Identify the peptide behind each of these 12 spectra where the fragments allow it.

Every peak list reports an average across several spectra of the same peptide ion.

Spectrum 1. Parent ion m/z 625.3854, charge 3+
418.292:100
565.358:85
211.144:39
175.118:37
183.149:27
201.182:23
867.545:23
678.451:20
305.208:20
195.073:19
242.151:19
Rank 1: [iTRAQ8plex]-IFIETVLQPLIQR
Estimated probability: 90%
Competing matches: none
Theoretical neutral mass: 1873.1344 Da | Bonds covered: 5 of 12 | From protein: Dihydroorotase, mitochondrial (PYR4, O04904) | Residues: 184-196 | Protein's organism: Arabidopsis thaliana
Fragment annotation:
ion	m/z
y1 +R	175.118
y7	867.545
b1 +[iTRAQ8plex]-I	418.292
b2 +F	565.358
b3 +I	678.451
internal-PL-28	183.149
internal-PL	211.144
internal-LQ	242.151
whole tag	305.208

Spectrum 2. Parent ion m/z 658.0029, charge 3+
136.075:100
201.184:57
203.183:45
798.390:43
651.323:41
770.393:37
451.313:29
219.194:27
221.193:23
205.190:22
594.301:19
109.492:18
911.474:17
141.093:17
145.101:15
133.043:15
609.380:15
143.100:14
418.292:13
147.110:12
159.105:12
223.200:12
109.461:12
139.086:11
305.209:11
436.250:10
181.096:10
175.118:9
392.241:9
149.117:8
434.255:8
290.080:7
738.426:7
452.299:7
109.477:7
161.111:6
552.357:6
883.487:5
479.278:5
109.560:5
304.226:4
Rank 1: [iTRAQ8plex]-SSDGFLYC[Carbamidomethyl]EGTK[iTRAQ8plex]
Estimated probability: 99%
Competing matches: none
Theoretical neutral mass: 1970.9869 Da | Bonds covered: 10 of 11
Fragment annotation:
ion	m/z
y1 +K[iTRAQ8plex]	451.313
y2 +T	552.357
y3 +G	609.380
y4 +E	738.426
b1 +[iTRAQ8plex]-S	392.241
b2 +S	479.278
b3 +D	594.301
b4 +G	651.323
b5 +F	798.390
b6 +L	911.474
a5	770.393
a6	883.487
internal-C[Carbamidomethyl]E	290.080
imm(C(cam))	133.043
imm(Y)	136.075
whole tag	305.209

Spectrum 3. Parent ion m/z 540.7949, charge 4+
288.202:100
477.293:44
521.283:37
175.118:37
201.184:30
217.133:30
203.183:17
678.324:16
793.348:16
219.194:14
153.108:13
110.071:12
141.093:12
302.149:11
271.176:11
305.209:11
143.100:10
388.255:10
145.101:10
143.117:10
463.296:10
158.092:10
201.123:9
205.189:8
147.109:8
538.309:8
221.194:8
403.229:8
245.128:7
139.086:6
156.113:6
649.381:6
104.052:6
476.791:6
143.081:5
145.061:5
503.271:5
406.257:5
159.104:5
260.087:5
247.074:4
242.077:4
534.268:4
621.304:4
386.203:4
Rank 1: [iTRAQ8plex]-TDK[iTRAQ8plex]PFGIN[Deamidated]GSMDLR
Estimated probability: 99%
Competing matches: none
Theoretical neutral mass: 2159.1506 Da | Bonds covered: 10 of 13 | From protein: Photosystem II 10 kDa polypeptide, chloroplastic (PSBR, P27202) | Residues: 49-62 | Protein's organism: Arabidopsis thaliana
Fragment annotation:
ion	m/z
y1 +R	175.118
y2 +L	288.202
y3 +D	403.229
y4 +M	534.268
y5 +S	621.304
y6 +G	678.324
y7 +N[Deamidated]	793.348
b1 +[iTRAQ8plex]-T	406.257
b2 +D	521.283
b3(2+) +K[iTRAQ8plex]	477.293
y1-17	158.092
y2-17	271.176
y3-17	386.203
y5-18(2+)	302.149
b2-18	503.271
internal-GS	145.061
internal-PF-28	217.133
internal-N[Deamidated]GS-18	242.077
internal-PF	245.128
internal-MD	247.074
internal-N[Deamidated]GS	260.087
imm(M)	104.052
whole tag	305.209

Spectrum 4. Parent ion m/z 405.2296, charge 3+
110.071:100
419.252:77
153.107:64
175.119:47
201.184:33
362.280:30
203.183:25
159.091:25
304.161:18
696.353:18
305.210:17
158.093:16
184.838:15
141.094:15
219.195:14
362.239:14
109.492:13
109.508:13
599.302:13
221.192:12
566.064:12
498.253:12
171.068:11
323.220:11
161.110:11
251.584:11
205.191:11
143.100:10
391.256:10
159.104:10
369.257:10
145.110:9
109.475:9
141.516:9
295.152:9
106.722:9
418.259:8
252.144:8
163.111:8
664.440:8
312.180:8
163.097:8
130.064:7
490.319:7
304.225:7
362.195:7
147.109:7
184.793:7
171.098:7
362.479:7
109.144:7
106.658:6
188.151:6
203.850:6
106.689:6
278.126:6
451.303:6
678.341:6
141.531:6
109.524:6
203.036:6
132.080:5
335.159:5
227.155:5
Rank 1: [iTRAQ8plex]-NVPTWHR
Estimated probability: 99%
Competing matches: none
Theoretical neutral mass: 1212.6670 Da | Bonds covered: 6 of 6
Fragment annotation:
ion	m/z
y1 +R	175.119
y2 +H	312.180
y3 +W	498.253
y4 +T	599.302
y5 +P	696.353
b1 +[iTRAQ8plex]-N	419.252
y1-17	158.093
y2-17	295.152
y5-18	678.341
a1	391.256
a2	490.319
imm(H)	110.071
imm(W)	159.091
whole tag	305.210

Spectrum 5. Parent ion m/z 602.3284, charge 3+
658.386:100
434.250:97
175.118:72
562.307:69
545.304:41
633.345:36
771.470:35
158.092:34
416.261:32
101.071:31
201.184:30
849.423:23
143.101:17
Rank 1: [iTRAQ8plex]-EQATDNAILEQIR
Estimated probability: 99%
Competing matches: none
Theoretical neutral mass: 1803.9633 Da | Bonds covered: 9 of 12 | From protein: Trigger factor-like protein TIG, Chloroplastic (TIG, Q8S9L5) | Residues: 400-412 | Protein's organism: Arabidopsis thaliana
Fragment annotation:
ion	m/z
y1 +R	175.118
y3 +QI	416.261
y4 +E	545.304
y5 +L	658.386
y6 +I	771.470
b1 +[iTRAQ8plex]-E	434.250
b2 +Q	562.307
b3 +A	633.345
b5 +TD	849.423
y1-17	158.092
imm(Q)	101.071

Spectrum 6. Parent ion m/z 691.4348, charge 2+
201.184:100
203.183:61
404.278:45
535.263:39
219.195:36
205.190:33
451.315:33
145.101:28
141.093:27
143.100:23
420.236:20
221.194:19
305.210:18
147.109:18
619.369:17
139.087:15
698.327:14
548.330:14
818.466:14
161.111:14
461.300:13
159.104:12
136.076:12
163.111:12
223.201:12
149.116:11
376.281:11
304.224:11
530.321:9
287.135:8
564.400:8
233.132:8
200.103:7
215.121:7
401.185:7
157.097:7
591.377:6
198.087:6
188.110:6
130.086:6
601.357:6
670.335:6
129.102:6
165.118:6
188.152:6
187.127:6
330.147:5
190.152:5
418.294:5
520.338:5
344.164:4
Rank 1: [iTRAQ8plex]-VGSAAQLK[iTRAQ8plex]
Estimated probability: 50%
Competing matches: [iTRAQ8plex]-VGSAAQIK[iTRAQ8plex], probability 50%
Fragment annotation under the best match:
ion	m/z
y1 +K[iTRAQ8plex]	451.315
y2 +L	564.400
b1 +[iTRAQ8plex]-V	404.278
b2 +G	461.300
b3 +S	548.330
b4 +A	619.369
b6 +AQ	818.466
b3-18	530.321
b4-18	601.357
a1	376.281
a3	520.338
a4	591.377
internal-GSAA	287.135
whole tag	305.210

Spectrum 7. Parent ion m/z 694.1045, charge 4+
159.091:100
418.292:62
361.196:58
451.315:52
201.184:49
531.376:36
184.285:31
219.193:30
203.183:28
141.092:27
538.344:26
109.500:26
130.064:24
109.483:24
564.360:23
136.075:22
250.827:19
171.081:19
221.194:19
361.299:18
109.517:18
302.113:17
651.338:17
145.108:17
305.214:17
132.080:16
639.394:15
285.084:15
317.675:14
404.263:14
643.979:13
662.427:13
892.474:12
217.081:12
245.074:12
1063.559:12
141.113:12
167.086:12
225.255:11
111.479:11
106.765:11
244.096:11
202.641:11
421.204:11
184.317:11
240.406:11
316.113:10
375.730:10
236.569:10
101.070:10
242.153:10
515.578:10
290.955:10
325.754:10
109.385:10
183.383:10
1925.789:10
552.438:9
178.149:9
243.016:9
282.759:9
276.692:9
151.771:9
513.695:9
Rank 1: [iTRAQ8plex]-LLMDDNGLGWDEAWDVTSK[iTRAQ8plex]
Estimated probability: 90%
Competing matches: none
Theoretical neutral mass: 2772.3890 Da | Bonds covered: 7 of 18 | From protein: Alpha-glucan phosphorylase 2, cytosolic (PHS2, Q9SD76) | Residues: 354-372 | Protein's organism: Arabidopsis thaliana
Fragment annotation:
ion	m/z
y1 +K[iTRAQ8plex]	451.315
y2 +S	538.344
y3 +T	639.394
b1 +[iTRAQ8plex]-L	418.292
b2 +L	531.376
b3 +M	662.427
b5 +DD	892.474
internal-DEA	316.113
imm(W)	159.091
whole tag	305.214

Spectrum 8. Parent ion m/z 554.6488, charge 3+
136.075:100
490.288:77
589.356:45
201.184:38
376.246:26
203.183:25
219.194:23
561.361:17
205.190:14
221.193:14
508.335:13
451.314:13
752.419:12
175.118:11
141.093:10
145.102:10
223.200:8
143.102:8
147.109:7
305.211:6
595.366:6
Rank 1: [iTRAQ8plex]-ANVYLDSSGK[iTRAQ8plex]
Estimated probability: 99%
Competing matches: none
Theoretical neutral mass: 1660.9246 Da | Bonds covered: 7 of 9 | From protein: ACT domain-containing protein ACR11 (ACR11, Q9FZ47) | Residues: 127-136 | Protein's organism: Arabidopsis thaliana
Fragment annotation:
ion	m/z
y1 +K[iTRAQ8plex]	451.314
y2 +G	508.335
y3 +S	595.366
b1 +[iTRAQ8plex]-A	376.246
b2 +N	490.288
b3 +V	589.356
b4 +Y	752.419
a3	561.361
imm(Y)	136.075
whole tag	305.211

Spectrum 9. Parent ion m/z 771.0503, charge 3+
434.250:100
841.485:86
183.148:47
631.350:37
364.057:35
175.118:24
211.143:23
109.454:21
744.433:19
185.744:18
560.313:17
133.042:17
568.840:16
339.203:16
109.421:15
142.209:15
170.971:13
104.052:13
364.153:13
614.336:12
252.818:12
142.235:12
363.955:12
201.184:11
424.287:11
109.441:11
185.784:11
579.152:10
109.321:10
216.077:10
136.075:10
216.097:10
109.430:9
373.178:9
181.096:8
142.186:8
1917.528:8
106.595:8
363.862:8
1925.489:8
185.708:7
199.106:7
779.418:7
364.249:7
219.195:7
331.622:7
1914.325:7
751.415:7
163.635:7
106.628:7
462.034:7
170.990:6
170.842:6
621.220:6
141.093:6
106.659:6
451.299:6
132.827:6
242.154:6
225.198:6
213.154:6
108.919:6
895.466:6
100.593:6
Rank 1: [iTRAQ8plex]-EPTFC[Carbamidomethyl]MGDDIPLAGLSQR
Estimated probability: 90%
Competing matches: none
Theoretical neutral mass: 2310.1291 Da | Bonds covered: 7 of 17 | From protein: Ferredoxin-dependent glutamate synthase 1, chloroplastic/mitochondrial (GLU1, Q9ZNZ7) | Residues: 579-596 | Protein's organism: Arabidopsis thaliana
Fragment annotation:
ion	m/z
y1 +R	175.118
y5	560.313
y6 +A	631.350
y7 +L	744.433
y8 +P	841.485
b1 +[iTRAQ8plex]-E	434.250
b4 +PTF	779.418
y3-17	373.178
b3-18	614.336
a4	751.415
internal-PLAG	339.203
imm(M)	104.052
imm(C(cam))	133.042

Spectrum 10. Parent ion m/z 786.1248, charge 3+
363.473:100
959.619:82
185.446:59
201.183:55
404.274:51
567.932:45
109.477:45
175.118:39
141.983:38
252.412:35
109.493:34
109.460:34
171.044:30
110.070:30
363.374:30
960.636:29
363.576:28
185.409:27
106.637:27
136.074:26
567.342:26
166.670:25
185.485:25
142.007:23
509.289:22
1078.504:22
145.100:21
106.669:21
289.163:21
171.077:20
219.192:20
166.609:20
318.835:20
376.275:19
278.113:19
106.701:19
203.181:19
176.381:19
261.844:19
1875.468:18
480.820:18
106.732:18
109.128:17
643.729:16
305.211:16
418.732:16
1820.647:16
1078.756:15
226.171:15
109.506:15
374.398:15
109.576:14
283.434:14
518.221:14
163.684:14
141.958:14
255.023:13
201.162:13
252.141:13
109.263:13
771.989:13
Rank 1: [iTRAQ8plex]-VYNVFDNQLPAALK[iTRAQ8plex]R
Estimated probability: 90%
Competing matches: none
Theoretical neutral mass: 2355.3524 Da | Bonds covered: 4 of 14 | From protein: Phragmoplastin DRP1A (DRP1A, P42697) | Residues: 360-374 | Protein's organism: Arabidopsis thaliana
Fragment annotation:
ion	m/z
y1 +R	175.118
y6	959.619
b1 +[iTRAQ8plex]-V	404.274
b2 +Y	567.342
a1	376.275
imm(Y)	136.074
whole tag	305.211
y6 isotope	960.636

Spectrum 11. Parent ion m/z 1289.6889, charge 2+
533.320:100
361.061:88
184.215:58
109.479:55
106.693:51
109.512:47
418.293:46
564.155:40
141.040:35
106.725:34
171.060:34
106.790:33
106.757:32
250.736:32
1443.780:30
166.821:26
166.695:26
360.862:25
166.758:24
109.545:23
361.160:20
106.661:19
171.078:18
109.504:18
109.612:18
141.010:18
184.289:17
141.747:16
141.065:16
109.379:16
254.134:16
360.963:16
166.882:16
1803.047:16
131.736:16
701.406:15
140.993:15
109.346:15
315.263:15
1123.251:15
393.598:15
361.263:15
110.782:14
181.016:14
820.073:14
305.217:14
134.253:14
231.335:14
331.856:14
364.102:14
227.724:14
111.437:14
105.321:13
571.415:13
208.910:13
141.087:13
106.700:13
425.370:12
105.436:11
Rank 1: [iTRAQ8plex]-LDPAVYGDPTSLITWEIVER
Estimated probability: 60%
Competing matches: none
Fragment annotation:
ion	m/z
y12	1443.780
b1 +[iTRAQ8plex]-L	418.293
b2 +D	533.320
b4 +PA	701.406
whole tag	305.217

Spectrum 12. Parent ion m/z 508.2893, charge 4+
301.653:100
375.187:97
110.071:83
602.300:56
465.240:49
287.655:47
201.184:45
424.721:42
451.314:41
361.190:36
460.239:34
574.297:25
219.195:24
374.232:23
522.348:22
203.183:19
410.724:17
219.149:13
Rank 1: [iTRAQ8plex]-C[Carbamidomethyl]HFVAIDIFTAK[iTRAQ8plex]
Estimated probability: 99%
Competing matches: none
Theoretical neutral mass: 2029.1280 Da | Bonds covered: 8 of 11 | From protein: Eukaryotic translation initiation factor 5A-2 (ELF5A-2, Q93VP3) | Residues: 57-68 | Protein's organism: Arabidopsis thaliana
Fragment annotation:
ion	m/z
y1 +K[iTRAQ8plex]	451.314
y2 +A	522.348
b1 +[iTRAQ8plex]-C[Carbamidomethyl]	465.240
b2 +H	602.300
b2(2+)	301.653
b3(2+) +F	375.187
b4(2+) +V	424.721
b5(2+) +A	460.239
b7(2+) +ID	574.297
imm(H)	110.071

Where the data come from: Sampled organism(s): Arabidopsis thaliana. Dissociation method: HCD.